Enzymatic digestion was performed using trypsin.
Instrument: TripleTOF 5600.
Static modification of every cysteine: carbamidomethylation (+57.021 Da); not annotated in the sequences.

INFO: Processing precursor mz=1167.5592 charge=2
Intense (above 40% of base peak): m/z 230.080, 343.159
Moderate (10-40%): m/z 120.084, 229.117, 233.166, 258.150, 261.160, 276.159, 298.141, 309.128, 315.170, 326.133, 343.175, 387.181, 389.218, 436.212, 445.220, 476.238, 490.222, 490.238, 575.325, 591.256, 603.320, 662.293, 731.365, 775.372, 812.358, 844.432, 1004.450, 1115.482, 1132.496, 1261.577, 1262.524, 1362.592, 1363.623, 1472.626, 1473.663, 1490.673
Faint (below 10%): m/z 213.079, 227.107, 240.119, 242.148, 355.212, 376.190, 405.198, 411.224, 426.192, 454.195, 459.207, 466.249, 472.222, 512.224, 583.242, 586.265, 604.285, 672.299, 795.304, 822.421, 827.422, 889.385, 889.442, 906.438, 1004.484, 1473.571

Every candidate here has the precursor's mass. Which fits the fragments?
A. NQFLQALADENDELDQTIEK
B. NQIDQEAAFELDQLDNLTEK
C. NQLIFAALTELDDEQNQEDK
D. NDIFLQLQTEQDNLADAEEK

NDIFLQLQTEQDNLADAEEK (D). For the b and y ions, the match counts are 1 for A, 1 for B, 1 for C and 17 for D.

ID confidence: very strong
Interpreted peaks: imm(F) = 120.08; int(DI) = 229.12; b2 = 230.08; int(IF-CO) = 233.17; int(LQ) = 242.15; y2-H2O = 258.15; int(IF) = 261.16; y2 = 276.16; a3 = 315.17; b3-NH3 = 326.13; b3 = 343.16; y3-H2O = 387.18; int(FLQ) = 389.22; y3 = 405.20; y4-NH3 = 459.21; b4-H2O = 472.22; y4 = 476.24; b4 = 490.22; y5 = 591.26; b5 = 603.32; y6 = 662.29; b6 = 731.37; y7 = 775.37; b7-NH3 = 827.42; y8 = 889.44; y9 = 1004.45; y10-NH3 = 1115.48; y10 = 1132.50; y11 = 1261.58; y12 = 1362.59; y13-H2O = 1472.63; y13-NH3 = 1473.66; y13 = 1490.67